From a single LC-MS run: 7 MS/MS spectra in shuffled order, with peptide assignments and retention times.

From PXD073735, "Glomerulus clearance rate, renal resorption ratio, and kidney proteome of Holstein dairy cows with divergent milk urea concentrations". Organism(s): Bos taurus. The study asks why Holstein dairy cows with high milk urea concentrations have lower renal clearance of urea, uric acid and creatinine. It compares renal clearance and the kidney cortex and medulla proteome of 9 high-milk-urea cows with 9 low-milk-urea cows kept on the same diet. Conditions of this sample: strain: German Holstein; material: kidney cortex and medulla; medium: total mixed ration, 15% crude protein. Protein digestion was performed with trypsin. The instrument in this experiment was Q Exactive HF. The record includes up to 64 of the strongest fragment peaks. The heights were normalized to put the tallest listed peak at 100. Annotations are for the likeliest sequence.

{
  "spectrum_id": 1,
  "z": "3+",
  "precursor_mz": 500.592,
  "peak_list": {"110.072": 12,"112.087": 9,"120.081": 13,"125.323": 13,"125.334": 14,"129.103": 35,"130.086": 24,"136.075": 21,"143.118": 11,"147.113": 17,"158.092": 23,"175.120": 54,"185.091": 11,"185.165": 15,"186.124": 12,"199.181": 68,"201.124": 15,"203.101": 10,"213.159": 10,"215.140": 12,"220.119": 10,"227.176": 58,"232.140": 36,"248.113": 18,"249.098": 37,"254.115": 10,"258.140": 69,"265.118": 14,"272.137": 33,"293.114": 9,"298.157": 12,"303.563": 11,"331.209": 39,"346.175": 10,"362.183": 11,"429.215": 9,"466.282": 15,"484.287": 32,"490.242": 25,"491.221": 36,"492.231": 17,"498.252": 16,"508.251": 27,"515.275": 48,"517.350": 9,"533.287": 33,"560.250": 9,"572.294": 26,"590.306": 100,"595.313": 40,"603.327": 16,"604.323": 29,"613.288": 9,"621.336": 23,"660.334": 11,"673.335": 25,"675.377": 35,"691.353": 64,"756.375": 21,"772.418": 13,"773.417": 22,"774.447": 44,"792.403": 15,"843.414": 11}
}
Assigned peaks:
175.120  y1+ +R
232.140  y2+ +G
331.209  y3+ +V
533.287  y4+ +W(+15.99)
590.306  y5+ +G
691.353  y6+ +T
792.403  y7+ +T
508.251  b4+
621.336  b5+ +I
158.092  y1-NH3+
515.275  y4-H2O+
673.335  y6-H2O+
248.113  b2-H2O+
249.098  b2-NH3+
362.183  b3-NH3+
490.242  b4-H2O+
491.221  b4-NH3+
603.327  b5-H2O+
110.072  H immonium
112.087  R-NH3 immonium
Sequence: QHIEISTTGW(+15.99)VGR
Assignment confidence: 0.90
Runners-up: none
tR = 37.3 min

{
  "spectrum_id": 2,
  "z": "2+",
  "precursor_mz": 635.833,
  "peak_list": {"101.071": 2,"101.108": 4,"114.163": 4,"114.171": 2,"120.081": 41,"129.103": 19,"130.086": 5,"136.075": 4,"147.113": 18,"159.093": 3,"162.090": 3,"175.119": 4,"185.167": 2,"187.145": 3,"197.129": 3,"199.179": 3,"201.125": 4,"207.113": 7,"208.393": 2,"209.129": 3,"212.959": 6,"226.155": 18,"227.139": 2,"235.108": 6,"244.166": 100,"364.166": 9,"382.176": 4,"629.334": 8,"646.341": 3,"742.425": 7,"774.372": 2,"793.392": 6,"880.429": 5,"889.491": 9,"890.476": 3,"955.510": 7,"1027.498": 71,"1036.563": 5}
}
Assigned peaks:
147.113  y1+ +K
244.166  y2+ +P
629.334  y5+ +NRD
742.425  y6+ +L
889.491  y7+ +F
1036.563  y8+ +F
235.108  b2+ +FS
382.176  b3+ +F
1027.498  b8+
129.103  y1-H2O+
130.086  y1-NH3+
226.155  y2-H2O+
227.139  y2-NH3+
364.166  b3-H2O+
207.113  a2+
101.108  K immonium
120.081  F immonium
Sequence: FSFFLNRDPK
Assignment confidence: 0.99
Runners-up: none
tR = 67.4 min

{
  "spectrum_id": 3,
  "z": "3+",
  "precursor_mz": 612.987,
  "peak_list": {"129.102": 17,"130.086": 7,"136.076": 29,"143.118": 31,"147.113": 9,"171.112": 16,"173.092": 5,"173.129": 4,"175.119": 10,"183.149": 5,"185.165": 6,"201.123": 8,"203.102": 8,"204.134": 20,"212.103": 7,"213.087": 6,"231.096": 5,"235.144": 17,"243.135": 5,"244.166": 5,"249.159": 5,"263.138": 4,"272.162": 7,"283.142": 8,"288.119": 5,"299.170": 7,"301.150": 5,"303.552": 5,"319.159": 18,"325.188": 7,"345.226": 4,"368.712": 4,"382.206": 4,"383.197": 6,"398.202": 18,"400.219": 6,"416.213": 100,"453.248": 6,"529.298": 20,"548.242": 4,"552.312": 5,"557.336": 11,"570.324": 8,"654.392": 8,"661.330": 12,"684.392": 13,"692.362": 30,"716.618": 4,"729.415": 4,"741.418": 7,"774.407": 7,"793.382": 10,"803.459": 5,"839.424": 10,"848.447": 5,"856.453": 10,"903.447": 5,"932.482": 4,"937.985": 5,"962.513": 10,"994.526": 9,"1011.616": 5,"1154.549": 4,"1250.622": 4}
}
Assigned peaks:
147.113  y1+ +K
204.134  y2+ +G
319.159  y3+ +N(+0.98)
416.213  y4+ +P
529.298  y5+ +L
692.362  y6+ +Y
839.424  y7+ +F
1154.549  y10+ +SNN
171.112  b2+ +GL
299.170  b3+ +Q
400.219  b4+ +T
570.324  b6+ +AV
129.102  y1-H2O+
130.086  y1-NH3+
301.150  y3-H2O+
398.202  y4-H2O+
382.206  b4-H2O+
383.197  b4-NH3+
453.248  b5-H2O+
552.312  b6-H2O+
143.118  a2+
173.092  int(TA)
173.129  int(LS-CO)
201.123  int(LS)
213.087  int(PN(+0.98))
272.162  int(TAV)
136.076  Y immonium
Sequence: GLQTAVLSNNFYLPN(+0.98)GK
Assignment confidence: 0.99
Runners-up: none
tR = 66.5 min

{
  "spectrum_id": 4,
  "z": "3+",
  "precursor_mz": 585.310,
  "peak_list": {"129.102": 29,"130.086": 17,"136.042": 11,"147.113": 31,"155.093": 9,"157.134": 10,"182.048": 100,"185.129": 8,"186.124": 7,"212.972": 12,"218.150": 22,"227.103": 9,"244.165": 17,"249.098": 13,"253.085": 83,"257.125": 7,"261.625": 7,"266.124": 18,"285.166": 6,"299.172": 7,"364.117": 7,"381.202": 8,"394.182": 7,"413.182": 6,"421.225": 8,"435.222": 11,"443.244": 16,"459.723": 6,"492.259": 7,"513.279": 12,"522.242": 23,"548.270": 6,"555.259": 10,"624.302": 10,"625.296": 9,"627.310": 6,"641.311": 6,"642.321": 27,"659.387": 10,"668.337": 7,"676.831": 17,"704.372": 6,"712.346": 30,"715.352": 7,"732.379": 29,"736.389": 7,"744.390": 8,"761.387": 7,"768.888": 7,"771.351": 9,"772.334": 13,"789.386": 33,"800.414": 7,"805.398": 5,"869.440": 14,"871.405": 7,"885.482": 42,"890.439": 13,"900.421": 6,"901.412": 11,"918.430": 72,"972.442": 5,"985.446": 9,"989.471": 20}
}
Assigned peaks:
147.113  y1+ +K
218.150  y2+ +A
659.387  y6+
885.482  y8+ +PE
443.244  y8++
266.124  b2+ +HQ
394.182  b3+ +Q
522.242  b4+ +Q
261.625  b4++
732.379  b6+ +PL
869.440  b7+ +H
435.222  b7++
548.270  b9++ +PE
641.311  b10++ +W
676.831  b11++ +A
712.346  b12++ +A
768.888  b13++ +L
129.102  y1-H2O+
130.086  y1-NH3+
736.389  y13-NH3++
800.414  y14-NH3++
249.098  b2-NH3+
715.352  b6-NH3+
413.182  int(PEW)
555.259  int(PEWAA)
668.337  int(PEWAAL)
Sequence: HQQQPLHPEWAALAK
Assignment confidence: 0.99
Runners-up: none
tR = 36.5 min

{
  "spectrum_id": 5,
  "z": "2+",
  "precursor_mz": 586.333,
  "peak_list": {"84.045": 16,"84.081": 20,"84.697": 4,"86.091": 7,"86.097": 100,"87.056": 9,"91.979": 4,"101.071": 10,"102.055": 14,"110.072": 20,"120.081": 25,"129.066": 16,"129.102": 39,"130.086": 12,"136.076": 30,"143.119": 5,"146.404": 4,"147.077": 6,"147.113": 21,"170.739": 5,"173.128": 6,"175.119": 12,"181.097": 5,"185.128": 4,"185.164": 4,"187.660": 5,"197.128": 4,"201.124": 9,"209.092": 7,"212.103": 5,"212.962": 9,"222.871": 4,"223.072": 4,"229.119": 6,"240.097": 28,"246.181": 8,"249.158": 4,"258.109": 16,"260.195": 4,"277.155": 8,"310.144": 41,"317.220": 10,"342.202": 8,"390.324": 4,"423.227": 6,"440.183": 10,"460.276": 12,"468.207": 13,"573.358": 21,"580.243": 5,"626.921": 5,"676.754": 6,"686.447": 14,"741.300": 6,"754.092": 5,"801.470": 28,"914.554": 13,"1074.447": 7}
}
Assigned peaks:
147.113  y1+ +K
260.195  y2+ +I
317.220  y3+ +G
460.276  y4+ +E(+14.02)
573.358  y5+ +I
686.447  y6+ +I
801.470  y7+ +D
914.554  y8+ +I
258.109  b2+ +EQ
129.102  y1-H2O+
130.086  y1-NH3+
240.097  b2-H2O+
468.207  b4-H2O+
102.055  a1+
201.124  int(ID-CO)
229.119  int(ID)
342.202  int(IDI)
84.045  E-H2O immonium
84.081  K-NH3 immonium
86.097  L/I immonium
101.071  Q immonium
Sequence: EQIDIIE(+14.02)GIK
Assignment confidence: 0.90
Runners-up: none
tR = 59.3 min

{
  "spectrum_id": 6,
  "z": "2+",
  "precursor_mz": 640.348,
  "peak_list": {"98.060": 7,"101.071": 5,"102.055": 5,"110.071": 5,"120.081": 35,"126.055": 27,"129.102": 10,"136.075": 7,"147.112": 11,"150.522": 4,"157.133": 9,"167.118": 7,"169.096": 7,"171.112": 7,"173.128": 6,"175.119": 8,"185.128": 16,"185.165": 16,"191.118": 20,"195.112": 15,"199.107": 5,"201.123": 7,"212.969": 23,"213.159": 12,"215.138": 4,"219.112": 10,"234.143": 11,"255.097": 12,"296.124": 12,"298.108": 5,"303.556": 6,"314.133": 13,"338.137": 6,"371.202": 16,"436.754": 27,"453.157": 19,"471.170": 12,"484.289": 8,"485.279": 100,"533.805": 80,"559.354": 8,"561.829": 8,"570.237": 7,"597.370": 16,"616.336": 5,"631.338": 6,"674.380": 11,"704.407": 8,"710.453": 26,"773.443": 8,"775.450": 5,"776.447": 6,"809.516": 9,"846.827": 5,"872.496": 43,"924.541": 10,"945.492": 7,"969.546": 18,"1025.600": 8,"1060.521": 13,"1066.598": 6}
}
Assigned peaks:
147.112  y1+ +K
234.143  y2+ +S
371.202  y3+ +H
484.289  y4+ +I
597.370  y5+ +I
710.453  y6+ +I
809.516  y7+ +V
924.541  y8+ +D
1025.600  y9+ +T
561.829  y10++ +P
255.097  b2+ +(+27.99)-EP
471.170  b4+ +TD
570.237  b5+ +V
129.102  y1-H2O+
338.137  b3-H2O+
453.157  b4-H2O+
631.338  precursor-H2O++
296.124  int(PTD-H2O)
314.133  int(PTD)
102.055  E immonium
110.071  H immonium
Sequence: (+27.99)-EPTDVIIIHSK
Assignment confidence: 0.90
Runners-up: none
tR = 52.4 min

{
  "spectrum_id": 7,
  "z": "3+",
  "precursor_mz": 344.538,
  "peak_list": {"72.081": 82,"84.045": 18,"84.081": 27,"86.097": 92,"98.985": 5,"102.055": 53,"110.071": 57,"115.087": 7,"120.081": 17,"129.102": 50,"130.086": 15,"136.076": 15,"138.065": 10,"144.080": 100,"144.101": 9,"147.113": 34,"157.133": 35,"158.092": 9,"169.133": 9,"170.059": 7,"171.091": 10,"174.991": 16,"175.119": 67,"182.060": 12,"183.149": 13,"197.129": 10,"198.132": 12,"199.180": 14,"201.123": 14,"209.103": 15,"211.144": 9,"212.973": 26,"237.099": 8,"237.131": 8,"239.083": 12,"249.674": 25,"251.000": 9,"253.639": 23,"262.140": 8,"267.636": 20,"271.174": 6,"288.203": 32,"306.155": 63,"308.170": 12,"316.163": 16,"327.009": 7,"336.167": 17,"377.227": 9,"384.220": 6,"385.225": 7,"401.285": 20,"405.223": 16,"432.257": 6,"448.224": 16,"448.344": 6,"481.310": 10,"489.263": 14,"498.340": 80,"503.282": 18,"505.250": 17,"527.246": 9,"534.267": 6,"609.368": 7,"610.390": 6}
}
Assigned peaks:
175.119  y1+ +R
288.203  y2+ +L
401.285  y3+ +L
498.340  y4+ +P
249.674  y4++
432.257  y7++ +HVE
306.155  b3+ +PAH
405.223  b4+ +V
534.267  b5+ +E
267.636  b5++
316.163  b6++ +P
158.092  y1-NH3+
271.174  y2-NH3+
481.310  y4-NH3+
609.368  y5-H2O+
377.227  a4+
183.149  int(PL-CO)
209.103  int(AH)
211.144  int(PL)
308.170  int(AHV)
72.081  V immonium
84.045  E-H2O immonium
86.097  L/I immonium
102.055  E immonium
110.071  H immonium
Sequence: PAHVEPLLR
Assignment confidence: 0.99
Runners-up: none
tR = 27.0 min